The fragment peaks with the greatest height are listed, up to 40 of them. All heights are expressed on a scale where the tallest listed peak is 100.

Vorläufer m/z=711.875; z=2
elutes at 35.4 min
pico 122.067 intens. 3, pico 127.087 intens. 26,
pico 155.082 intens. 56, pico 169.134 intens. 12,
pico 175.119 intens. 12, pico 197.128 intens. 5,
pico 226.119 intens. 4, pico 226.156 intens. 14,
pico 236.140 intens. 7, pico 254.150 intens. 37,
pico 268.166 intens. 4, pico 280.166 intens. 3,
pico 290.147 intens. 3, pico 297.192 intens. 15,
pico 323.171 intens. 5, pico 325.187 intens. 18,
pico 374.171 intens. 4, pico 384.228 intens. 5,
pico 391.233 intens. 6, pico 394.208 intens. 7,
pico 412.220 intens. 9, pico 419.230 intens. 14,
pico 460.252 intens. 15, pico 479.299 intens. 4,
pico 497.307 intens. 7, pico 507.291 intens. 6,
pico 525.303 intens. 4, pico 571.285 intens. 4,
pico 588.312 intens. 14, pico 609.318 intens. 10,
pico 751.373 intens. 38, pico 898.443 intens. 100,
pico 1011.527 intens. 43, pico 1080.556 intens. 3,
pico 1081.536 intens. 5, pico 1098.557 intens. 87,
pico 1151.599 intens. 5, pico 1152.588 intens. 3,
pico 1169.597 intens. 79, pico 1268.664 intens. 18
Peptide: GPVASIFYQGLDR
Confidence: near certain
Not ruled out: none close
Mods: none
Molecular formula: C65H99N17O19
Share of listed intensity explained: 93%
Source protein: MotA/TolQ/ExbB proton channel (Celly_1826, F0RC15)
Taxon: Cellulophaga lytica
Stretches of unproven order: G1-P2, G10-L11
Identified fragments:
- 127.087: a2
- 155.082: b2
- 169.134: internal PV-CO
- 175.119: y1
- 197.128: internal PV
- 226.156: a3
- 236.140: b3-H2O
- 254.150: b3
- 268.166: internal PVA
- 290.147: y2
- 297.192: a4
- 325.187: b4
- 394.208: b5-H2O
- 412.220: b5
- 419.230: internal ASIF
- 460.252: y4
- 497.307: a6
- 507.291: b6-H2O
- 525.303: b6
- 571.285: y5-NH3
- 588.312: y5
- 751.373: y6
- 898.443: y7
- 1011.527: y8
- 1080.556: y9-H2O
- 1081.536: y9-NH3
- 1098.557: y9
- 1169.597: y10
- 1268.664: y11

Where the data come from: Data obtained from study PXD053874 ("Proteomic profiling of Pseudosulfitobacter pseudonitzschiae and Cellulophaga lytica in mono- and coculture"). Species in the dataset: Cellulophaga lytica and Pseudosulfitobacter pseudonitzschiae. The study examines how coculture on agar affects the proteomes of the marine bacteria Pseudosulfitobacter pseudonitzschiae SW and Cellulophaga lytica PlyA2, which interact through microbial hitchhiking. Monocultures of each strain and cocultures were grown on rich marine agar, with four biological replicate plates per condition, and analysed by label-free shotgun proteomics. Sample details: material: cells from agar colonies; medium: RMAR agar (1.2% agar). Digestion: trypsin. Instrument = Orbitrap Exploris 480; fragmentation = HCD.